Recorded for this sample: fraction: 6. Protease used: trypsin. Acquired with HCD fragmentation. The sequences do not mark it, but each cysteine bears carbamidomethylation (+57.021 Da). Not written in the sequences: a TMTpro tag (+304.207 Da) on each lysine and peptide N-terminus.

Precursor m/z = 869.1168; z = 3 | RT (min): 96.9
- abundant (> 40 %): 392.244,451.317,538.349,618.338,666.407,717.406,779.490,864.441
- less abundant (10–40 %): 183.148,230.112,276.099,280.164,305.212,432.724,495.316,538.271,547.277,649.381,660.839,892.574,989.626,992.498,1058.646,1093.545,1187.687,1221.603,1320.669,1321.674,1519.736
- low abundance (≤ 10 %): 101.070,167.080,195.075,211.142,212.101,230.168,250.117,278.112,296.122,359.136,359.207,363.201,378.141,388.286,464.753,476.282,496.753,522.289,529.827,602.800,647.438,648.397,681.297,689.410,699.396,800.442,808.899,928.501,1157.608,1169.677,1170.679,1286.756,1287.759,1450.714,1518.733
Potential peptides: {"SPEVM[+15.9949]QTQVES[+79.9663]PLLQSK": "very strong"}
Mods: oxidation on M5 and phosphorylation on S11
Chemical formula: C97[13C]14H188N23[15N]4O39PS
Monoisotopic mass: 2604.3367 Da
Intensity explained: 78%
Backbone bonds with an ion: 14 of 16
Cleavage: one end was not made by the enzyme
Stretches of unproven order: P2-E3, E10-S11
Labelled peaks: 101.07 is immonium Q, 183.15 is internal PL-CO, 211.14 is internal PL, 212.10 is internal QT-H2O, 230.11 is internal QT, 276.10 is internal M[+15.9949]Q, 305.21 is cleaved tag, 378.14 is internal S[+79.9663]PL, 392.24 is b1, 451.32 is y1, 495.32 is y6^2+, 529.83 is y7-H3PO4^2+, 538.35 is y2, 618.34 is b3, 648.40 is y3-H2O, 649.38 is y3-NH3, 666.41 is y3, 689.41 is a4, 699.40 is b4-H2O, 717.41 is b4, 779.49 is y4, 800.44 is b5-CH4SO, 864.44 is b5, 892.57 is y5, 928.50 is b6-CH4SO, 989.63 is y6, 992.50 is b6, 1058.65 is y7-H3PO4, 1093.55 is b7, 1157.61 is b8-CH4SO, 1187.69 is y8-H3PO4, 1221.60 is b8, 1286.76 is y9-H3PO4, 1287.76 is y9-H3PO4 iso1, 1320.67 is b9, 1321.67 is b9 iso1, 1518.73 is b11-H3PO4, 1519.74 is b11-H3PO4 iso1